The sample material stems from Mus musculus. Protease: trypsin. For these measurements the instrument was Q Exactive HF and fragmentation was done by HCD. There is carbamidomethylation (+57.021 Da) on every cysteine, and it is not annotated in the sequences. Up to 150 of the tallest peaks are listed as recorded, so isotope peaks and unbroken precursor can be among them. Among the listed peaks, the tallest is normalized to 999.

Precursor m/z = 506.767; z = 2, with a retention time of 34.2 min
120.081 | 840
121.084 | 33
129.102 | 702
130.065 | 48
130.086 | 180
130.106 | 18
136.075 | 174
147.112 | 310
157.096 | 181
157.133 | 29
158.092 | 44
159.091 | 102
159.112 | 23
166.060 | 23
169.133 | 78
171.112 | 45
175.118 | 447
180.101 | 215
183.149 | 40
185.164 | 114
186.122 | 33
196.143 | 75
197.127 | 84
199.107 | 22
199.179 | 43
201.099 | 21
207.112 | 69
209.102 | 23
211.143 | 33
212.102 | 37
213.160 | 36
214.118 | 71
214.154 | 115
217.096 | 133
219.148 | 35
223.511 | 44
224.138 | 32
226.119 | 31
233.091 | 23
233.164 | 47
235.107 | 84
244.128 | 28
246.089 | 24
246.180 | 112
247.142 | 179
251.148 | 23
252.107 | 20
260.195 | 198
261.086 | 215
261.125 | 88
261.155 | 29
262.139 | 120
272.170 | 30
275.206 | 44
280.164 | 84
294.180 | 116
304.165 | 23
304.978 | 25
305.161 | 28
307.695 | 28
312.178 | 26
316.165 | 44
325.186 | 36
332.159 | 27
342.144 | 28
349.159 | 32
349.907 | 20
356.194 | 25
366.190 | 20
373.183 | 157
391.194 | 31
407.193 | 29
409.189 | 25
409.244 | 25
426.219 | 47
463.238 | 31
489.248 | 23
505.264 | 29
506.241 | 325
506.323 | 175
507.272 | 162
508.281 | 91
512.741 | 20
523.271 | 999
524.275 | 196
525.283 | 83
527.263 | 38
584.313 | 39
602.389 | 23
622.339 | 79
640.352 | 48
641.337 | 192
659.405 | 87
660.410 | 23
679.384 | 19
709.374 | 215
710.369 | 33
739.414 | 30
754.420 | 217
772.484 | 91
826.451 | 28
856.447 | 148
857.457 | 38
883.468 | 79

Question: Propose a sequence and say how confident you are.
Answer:
* GVFSVPGGHR	99%

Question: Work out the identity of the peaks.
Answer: immonium F (120.081) | immonium F M+1 (121.084) | a(2) (129.102) | a(2) M+1 (130.106) | b(2) (157.096) | y(1)-NH3 (158.092) | internal VP-CO (169.133) | y(1) (175.118) | internal VP (197.127) | internal FS-CO (207.112) | internal PGG (212.102) | internal FS-H2O (217.096) | internal VF-CO (219.148) | internal FS (235.107) | internal VF (247.142) | internal GGH (252.107) | y(5)^2 (262.139) | b(3) (304.165) | y(2) (312.178) | internal PGGH (349.159) | b(4)-H2O (373.183) | b(4) (391.194) | y(4)-NH3 (409.189) | y(4) (426.219) | y(5) (523.271) | y(5) M+1 (524.275) | y(5) M+2 (525.283) | y(6) (622.339) | y(7) (709.374) | y(8) (856.447) | y(8) M+1 (857.457)

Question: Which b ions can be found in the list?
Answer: b2, b3 and b4.